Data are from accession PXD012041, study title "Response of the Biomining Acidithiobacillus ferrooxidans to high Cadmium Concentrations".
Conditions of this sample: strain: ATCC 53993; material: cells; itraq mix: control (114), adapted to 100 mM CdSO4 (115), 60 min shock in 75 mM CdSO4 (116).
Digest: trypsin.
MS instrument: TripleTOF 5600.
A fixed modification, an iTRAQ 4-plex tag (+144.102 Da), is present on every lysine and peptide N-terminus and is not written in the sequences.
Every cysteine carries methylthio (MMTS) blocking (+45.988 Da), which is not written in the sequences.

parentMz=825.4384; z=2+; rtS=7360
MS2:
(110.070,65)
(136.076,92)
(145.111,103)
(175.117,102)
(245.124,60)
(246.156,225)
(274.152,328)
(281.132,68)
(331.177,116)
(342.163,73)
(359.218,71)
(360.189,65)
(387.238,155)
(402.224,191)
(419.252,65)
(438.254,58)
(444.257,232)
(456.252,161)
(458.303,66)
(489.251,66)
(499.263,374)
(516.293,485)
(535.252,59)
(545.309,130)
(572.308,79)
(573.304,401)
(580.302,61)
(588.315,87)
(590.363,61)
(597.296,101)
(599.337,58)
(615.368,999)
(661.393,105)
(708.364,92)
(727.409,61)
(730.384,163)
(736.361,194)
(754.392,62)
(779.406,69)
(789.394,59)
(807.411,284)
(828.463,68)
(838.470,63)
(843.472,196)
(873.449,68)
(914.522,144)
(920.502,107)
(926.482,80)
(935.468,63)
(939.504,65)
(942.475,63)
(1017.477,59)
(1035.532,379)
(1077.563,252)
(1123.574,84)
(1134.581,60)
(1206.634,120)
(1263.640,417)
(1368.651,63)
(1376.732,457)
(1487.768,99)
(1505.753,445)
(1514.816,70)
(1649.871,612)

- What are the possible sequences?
  EIGEYALDVPPFR
Chance of being right: 99%

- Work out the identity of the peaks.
  immonium Y (136.076), whole tag (145.111), y1 (175.117), a1 (246.156), b1 (274.152), b2 (387.238), b3 (444.257), y4-NH3 (499.263), y4 (516.293), a4 (545.309), b4 (573.304), y5 (615.368), y6 (730.384), b5 (736.361), a6 (779.406), b6-H2O (789.394), b6 (807.411), y7 (843.472), y8 (914.522), b7 (920.502), b8 (1035.532), y9 (1077.563), b9 (1134.581), y10 (1206.634), y11 (1263.640), y12 (1376.732), p (1649.871)

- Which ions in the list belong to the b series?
  b1, b2, b3, b4, b5, b6, b7, b8 and b9.

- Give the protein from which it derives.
  NADH-quinone oxidoreductase (DN052_09460, A0A2W1KE82), residues 651 to 663.